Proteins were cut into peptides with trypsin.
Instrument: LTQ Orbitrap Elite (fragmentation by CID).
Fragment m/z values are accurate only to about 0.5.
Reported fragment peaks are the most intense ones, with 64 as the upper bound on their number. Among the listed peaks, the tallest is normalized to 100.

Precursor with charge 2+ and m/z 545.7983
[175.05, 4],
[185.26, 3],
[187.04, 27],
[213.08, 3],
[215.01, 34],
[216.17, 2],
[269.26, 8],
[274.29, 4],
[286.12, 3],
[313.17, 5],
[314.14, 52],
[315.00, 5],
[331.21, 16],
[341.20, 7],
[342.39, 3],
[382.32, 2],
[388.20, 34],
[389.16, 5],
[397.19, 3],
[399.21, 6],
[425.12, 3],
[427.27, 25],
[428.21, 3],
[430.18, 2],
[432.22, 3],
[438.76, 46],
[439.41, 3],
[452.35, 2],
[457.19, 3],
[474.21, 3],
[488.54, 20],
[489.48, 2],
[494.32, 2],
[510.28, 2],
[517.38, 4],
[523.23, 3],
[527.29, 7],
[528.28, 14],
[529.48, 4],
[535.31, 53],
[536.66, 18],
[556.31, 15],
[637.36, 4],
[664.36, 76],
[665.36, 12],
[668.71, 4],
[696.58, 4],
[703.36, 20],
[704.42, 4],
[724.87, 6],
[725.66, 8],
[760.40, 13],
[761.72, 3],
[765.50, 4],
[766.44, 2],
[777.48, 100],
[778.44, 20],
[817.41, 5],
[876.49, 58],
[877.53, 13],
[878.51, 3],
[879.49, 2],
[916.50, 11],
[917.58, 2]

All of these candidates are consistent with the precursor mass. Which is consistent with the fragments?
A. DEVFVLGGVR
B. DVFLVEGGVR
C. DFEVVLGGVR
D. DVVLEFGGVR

Select D (DVVLEFGGVR).

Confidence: 0.99
Peak identities:
175.05 → y1+
274.29 → y2+
331.21 → y3+
388.20 → y4+
535.31 → y5+
664.36 → y6+
777.48 → y7+
876.49 → y8+
438.76 → y8++
488.54 → y9++
215.01 → b2+
314.14 → b3+
427.27 → b4+
556.31 → b5+
703.36 → b6+
760.40 → b7+
817.41 → b8+
916.50 → b9+
313.17 → y3-H2O+
187.04 → a2+
286.12 → a3+
399.21 → a4+
528.28 → a5+
536.66 → precursor-H2O++
389.16 → y4+ 13C
428.21 → b4+ 13C
665.36 → y6+ 13C
704.42 → b6+ 13C
778.44 → y7+ 13C
877.53 → y8+ 13C
917.58 → b9+ 13C